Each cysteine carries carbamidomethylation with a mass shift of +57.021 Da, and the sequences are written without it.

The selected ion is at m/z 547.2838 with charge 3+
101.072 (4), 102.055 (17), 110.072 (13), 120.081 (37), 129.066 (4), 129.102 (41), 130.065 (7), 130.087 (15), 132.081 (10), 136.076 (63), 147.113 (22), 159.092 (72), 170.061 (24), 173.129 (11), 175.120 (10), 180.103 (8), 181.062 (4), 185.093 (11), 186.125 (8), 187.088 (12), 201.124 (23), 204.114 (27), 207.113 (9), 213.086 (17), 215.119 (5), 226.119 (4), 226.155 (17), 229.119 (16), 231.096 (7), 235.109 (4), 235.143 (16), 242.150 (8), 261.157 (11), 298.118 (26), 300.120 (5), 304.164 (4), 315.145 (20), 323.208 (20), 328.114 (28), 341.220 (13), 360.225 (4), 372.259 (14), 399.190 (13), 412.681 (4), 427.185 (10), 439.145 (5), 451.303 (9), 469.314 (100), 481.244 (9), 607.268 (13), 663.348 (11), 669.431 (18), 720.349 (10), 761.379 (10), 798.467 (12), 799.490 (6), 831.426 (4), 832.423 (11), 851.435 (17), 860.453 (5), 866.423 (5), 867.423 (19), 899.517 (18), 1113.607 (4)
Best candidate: WQPDDVTESLPPKK
Est. probability: 0.99
Modifications: none; Molecular formula: C74H114N18O24; Monoisotopic mass: 1638.8253 Da; Mass error: +2.6 ppm; Protein match: BCL-6 corepressor-like protein 1 (BCORL1, Q5H9F3); Position in protein: 1105-1118; Neutral mass: 1638.830 Da
Fragment ions:
mz,ion
147.11,y1 +K
372.26,y3 +PK
469.31,y4 +P
669.43,y6 +SL
798.47,y7 +E
899.52,y8 +T
1113.61,y10 +DV
663.35,y12++ +PD
315.15,b2 +WQ
129.10,y1-H2O
130.09,y1-NH3
451.30,y4-H2O
298.12,b2-NH3
323.21,internal PPK
328.11,internal PDD
427.19,internal PDDV
101.07,imm Q
102.06,imm E
159.09,imm W

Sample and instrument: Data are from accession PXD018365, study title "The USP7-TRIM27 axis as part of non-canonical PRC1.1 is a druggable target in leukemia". Organism(s): Homo sapiens. GFP-Trap pull-downs from K562 nuclear extracts; short NuPAGE run, single-slice in-gel trypsin digestion; nano-LC C18 (50 cm) 90 min gradient on Q Exactive Plus, data-dependent top-10 HCD; MaxQuant LFQ/iBAQ. Experimental condition: strain: K562; genotype: expressing GFP-RING1B; treatment: vehicle (DMSO); extract: GFP-Trap pull-down. The sample was digested using trypsin. Fragmentation by HCD.